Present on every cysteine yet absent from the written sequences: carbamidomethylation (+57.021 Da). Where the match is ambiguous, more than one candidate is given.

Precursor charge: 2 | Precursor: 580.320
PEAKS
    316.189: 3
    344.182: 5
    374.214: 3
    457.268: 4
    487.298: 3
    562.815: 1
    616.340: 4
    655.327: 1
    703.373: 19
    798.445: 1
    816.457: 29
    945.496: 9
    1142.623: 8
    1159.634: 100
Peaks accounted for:
374.214	y3
487.298	y4
616.340	y5
703.373	y6
816.457	y7
945.496	y8
344.182	b2
457.268	b3
798.445	y7-H2O
655.327	b5-H2O
316.189	a2
1159.634	precursor
Sequence: K[hydroxyisobutyryl]ELSEIAQR
P(correct): 0.90
Formula: C49H86N14O18; Bond coverage: 6 of 8; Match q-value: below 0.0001; Taxon: Mus musculus; Neutral mass: 1158.625 Da; Residues the ladder does not order: A7-R9

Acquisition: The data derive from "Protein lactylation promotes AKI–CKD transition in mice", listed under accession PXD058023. Sample species: Mus musculus. Conditions of this sample: material: kidney. The protease used was trypsin. MS used: timsTOF Pro. Fragments with a clear isotope pattern were recalculated as singly charged ions.